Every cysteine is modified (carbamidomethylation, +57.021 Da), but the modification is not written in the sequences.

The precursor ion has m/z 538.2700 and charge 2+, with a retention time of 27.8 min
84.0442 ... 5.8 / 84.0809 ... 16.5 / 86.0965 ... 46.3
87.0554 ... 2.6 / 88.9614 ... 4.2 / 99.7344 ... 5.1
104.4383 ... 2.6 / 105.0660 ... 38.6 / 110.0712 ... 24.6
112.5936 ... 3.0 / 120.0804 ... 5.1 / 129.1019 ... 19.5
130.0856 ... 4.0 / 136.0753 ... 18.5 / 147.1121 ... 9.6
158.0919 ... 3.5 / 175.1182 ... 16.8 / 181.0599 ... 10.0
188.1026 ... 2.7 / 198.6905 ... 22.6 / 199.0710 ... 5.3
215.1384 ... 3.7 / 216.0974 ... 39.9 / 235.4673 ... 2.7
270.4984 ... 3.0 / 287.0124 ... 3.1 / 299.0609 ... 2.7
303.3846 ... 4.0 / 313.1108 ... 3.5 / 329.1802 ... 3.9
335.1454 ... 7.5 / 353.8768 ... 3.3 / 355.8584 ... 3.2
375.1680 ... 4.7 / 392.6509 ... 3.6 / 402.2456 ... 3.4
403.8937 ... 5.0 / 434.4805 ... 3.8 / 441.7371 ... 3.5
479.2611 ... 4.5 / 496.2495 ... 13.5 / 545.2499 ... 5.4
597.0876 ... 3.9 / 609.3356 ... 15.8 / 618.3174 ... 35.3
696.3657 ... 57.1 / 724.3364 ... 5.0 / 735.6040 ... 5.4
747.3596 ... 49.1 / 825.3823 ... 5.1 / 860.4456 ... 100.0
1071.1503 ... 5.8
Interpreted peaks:
m/z 175.1182: y1 +R
m/z 402.2456: y3 +VQ
m/z 747.3596: y6 +DTE
m/z 215.1384: b2 +TL
m/z 329.1802: b3 +N
m/z 545.2499: b5 +DT
m/z 158.0919: y1-NH3
m/z 84.0442: imm. E-H2O
m/z 86.0965: imm. L/I
m/z 87.0554: imm. N
Best match: TLNDTEVQR
Confidence in the match: fairly high
Alternative assignments: none
Modified residues: none
Theoretical neutral mass: 1074.5306 Da
Mass error: -4.7 ppm
Intensity explained: 21%
Backbone bonds with an ion: 5 of 8
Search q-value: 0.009
Order not fixed by the main ion series: T1-L2, D4-T5, V7-Q8

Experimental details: The sample derives from Schistosoma mansoni. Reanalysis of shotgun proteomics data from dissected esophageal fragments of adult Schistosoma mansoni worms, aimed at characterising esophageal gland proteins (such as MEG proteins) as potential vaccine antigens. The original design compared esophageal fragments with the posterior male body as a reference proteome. Experimental condition: material: esophageal fragment of adult worm; time: adult, 45 days after mouse infection. Digested with trypsin. Instrument | Q Exactive HF.